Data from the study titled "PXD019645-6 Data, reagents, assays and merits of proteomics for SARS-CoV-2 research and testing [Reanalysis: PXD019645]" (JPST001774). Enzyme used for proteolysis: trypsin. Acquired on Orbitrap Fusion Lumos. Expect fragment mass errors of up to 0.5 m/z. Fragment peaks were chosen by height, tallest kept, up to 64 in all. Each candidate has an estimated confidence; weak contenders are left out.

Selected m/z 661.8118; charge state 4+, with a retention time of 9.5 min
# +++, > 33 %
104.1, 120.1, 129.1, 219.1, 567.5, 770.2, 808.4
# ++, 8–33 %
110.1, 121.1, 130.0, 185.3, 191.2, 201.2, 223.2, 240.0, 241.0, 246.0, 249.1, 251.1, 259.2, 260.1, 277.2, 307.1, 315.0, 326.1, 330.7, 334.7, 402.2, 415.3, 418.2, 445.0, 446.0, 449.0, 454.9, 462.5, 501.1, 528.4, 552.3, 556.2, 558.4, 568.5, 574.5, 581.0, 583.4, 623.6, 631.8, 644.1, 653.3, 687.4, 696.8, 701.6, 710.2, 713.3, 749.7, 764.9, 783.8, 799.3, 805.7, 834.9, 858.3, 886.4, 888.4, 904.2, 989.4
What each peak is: {"y6": 808.4, "y7^2+ +D": 462.5, "y9^2+ +PI": 567.5, "y10^2+ +E": 631.8, "y11^2+ +E": 696.8, "y12^2+ +F": 770.2, "y13^2+ +A": 805.7, "b2 +MN": 246.0, "b4 +AQ": 445.0, "y1-H2O": 129.1, "y2-NH3": 259.2, "y11-H2O^2+": 687.4, "b5-H2O": 556.2, "b9-H2O": 886.4, "imm(M)": 104.1, "imm(F)": 120.1}
Match: MNAQETATGMAFEEPIDEKKFEK
Estimated probability: 0.99
PTMs: none | Molecular formula: C114H178N28O40S2 | Monoisotopic mass: 2643.2197 Da | Share of listed intensity explained: 36% | Bond coverage: 9 of 22 | Order taken from the database: M1-N2, A3-Q4, E5-M10, P15-I16, E18-K23